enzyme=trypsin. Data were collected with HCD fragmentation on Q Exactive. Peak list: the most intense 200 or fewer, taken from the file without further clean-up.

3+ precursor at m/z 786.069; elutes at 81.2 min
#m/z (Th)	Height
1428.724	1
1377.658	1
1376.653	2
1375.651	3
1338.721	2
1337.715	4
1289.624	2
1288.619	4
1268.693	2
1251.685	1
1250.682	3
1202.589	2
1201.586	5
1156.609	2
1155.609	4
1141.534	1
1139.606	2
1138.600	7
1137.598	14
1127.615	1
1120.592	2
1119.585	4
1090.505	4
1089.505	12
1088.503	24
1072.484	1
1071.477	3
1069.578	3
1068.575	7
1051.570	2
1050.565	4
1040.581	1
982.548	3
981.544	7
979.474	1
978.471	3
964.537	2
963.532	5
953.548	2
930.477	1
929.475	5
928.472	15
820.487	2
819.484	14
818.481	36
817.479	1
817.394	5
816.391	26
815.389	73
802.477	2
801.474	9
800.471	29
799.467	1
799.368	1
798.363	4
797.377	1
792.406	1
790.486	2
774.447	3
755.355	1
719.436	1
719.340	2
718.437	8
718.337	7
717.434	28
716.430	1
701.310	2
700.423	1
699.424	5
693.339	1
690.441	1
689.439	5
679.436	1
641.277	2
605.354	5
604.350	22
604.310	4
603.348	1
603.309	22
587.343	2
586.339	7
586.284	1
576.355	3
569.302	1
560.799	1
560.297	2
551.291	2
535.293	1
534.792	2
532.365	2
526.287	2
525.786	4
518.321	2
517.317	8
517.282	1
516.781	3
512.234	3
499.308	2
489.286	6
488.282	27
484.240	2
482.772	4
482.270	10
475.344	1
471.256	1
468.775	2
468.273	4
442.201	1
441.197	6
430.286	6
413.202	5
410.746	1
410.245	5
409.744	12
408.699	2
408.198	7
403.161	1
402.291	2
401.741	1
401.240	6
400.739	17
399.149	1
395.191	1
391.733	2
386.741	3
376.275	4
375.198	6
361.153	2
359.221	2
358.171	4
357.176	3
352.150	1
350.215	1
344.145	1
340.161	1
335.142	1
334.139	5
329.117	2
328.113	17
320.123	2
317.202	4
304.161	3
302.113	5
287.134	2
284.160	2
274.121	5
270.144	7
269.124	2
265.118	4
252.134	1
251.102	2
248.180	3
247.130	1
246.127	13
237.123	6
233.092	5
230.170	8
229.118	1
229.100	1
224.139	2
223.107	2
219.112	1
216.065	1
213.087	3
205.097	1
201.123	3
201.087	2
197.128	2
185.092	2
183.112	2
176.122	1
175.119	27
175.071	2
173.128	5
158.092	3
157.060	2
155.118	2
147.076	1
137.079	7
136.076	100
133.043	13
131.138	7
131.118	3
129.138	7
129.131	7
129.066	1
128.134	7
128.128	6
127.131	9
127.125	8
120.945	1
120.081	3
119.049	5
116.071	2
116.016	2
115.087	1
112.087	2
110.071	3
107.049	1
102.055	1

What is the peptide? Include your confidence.
(tmt)-SLSSLTYSSLC(cam)IPDDIAER
Certainty: 99%
Next best: none in contention

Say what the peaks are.
175.119 [y1] | 304.161 [y2] | 375.198 [y3] | 488.282 [y4] | 603.309 [y5] | 718.337 [y6] | 815.389 [y7] | 408.198 [y7^2] | 928.472 [y8] | 1088.503 [y9] | 1201.586 [y10] | 1288.619 [y11] | 1375.651 [y12] | 317.202 [b1] | 430.286 [b2] | 517.317 [b3] | 604.350 [b4] | 717.434 [b5] | 818.481 [b6] | 981.544 [b7] | 1068.575 [b8] | 1155.609 [b9] | 1268.693 [b10] | 1428.724 [b11] | 158.092 [y1-17] | 287.134 [y2-17] | 358.171 [y3-17] | 471.256 [y4-17] | 586.284 [y5-17] | 701.310 [y6-17] | 797.377 [y7-18] | 798.363 [y7-17] | 1071.477 [y9-17] | 499.308 [b3-18] | 586.339 [b4-18] | 699.424 [b5-18] | 800.471 [b6-18] | 963.532 [b7-18] | 1050.565 [b8-18] | 1137.598 [b9-18] | 1250.682 [b10-18] | 402.291 [a2] | 576.355 [a4] | 689.439 [a5] | 790.486 [a6] | 953.548 [a7] | 1040.581 [a8] | 1127.615 [a9] | 147.076 [SS-28 internal] | 157.060 [SS-18 internal] | 173.128 [LS-28 internal] | 175.071 [SS internal] | 183.112 [LS-18 internal] | 185.092 [PD-28 internal] | 201.087 [AE internal] | 201.123 [LS internal] | 213.087 [PD internal] | 223.107 [YS-28 internal] | 229.118 [DI internal] | 233.092 [YS-18 internal] | 237.123 [TY-28 internal] | 246.127 [LC(cam)-28 internal] | 251.102 [YS internal] | 265.118 [TY internal] | 274.121 [LC(cam) internal] | 328.113 [PDD internal] | 334.139 [TYS-18 internal] | 344.145 [DDI internal] | 352.150 [TYS internal] | 361.153 [SLC(cam) internal] | 401.240 [LSSL internal] | 441.197 [IPDD internal] | 512.234 [PDDIA internal] | 641.277 [PDDIAE internal] | 102.055 [Imm-E] | 112.087 [Imm-R-17] | 133.043 [Imm-C(cam)] | 136.076 [Imm-Y] | 230.170 [tag ion] | 127.125 [reporter ion] | 127.131 [reporter ion] | 128.128 [reporter ion] | 128.134 [reporter ion] | 129.131 [reporter ion] | 129.138 [reporter ion] | 131.138 [reporter ion] | 137.079 [Imm-Y iso1] | 176.122 [y1 iso1] | 247.130 [LC(cam)-28 internal iso1] | 329.117 [PDD internal iso1] | 335.142 [TYS-18 internal iso1] | 408.699 [y7^2 iso1] | 442.201 [IPDD internal iso1] | 489.286 [y4 iso1] | 518.321 [b3 iso1] | 587.343 [b4-18 iso1] | 604.310 [y5 iso1] | 605.354 [b4 iso1] | 690.441 [a5 iso1] | 700.423 [b5-18 iso1] | 718.437 [b5 iso1] | 719.340 [y6 iso1] | 719.436 [b5 iso2] | 799.368 [y7-17 iso1] | 801.474 [b6-18 iso1] | 802.477 [b6-18 iso2] | 816.391 [y7 iso1] | 817.394 [y7 iso2] | 819.484 [b6 iso1] | 820.487 [b6 iso2] | 929.475 [y8 iso1] | 930.477 [y8 iso2] | 964.537 [b7-18 iso1] | 982.548 [b7 iso1] | 1051.570 [b8-18 iso1] | 1069.578 [b8 iso1] | 1072.484 [y9-17 iso1] | 1089.505 [y9 iso1] | 1090.505 [y9 iso2] | 1138.600 [b9-18 iso1] | 1139.606 [b9-18 iso2] | 1156.609 [b9 iso1] | 1202.589 [y10 iso1] | 1251.685 [b10-18 iso1] | 1289.624 [y11 iso1] | 1376.653 [y12 iso1] | 1377.658 [y12 iso2]
Apparently also in the isolation window: (tmt)-FDSNVGEYVGYTDFGVK(tmt), 3+, precursor 785.74. Ions: 376.275 [y1] | 475.344 [y2] | 532.365 [y3] | 679.436 [y4] | 693.339 [b4] | 792.406 [b5] | 978.471 [b7] | 1141.534 [b8]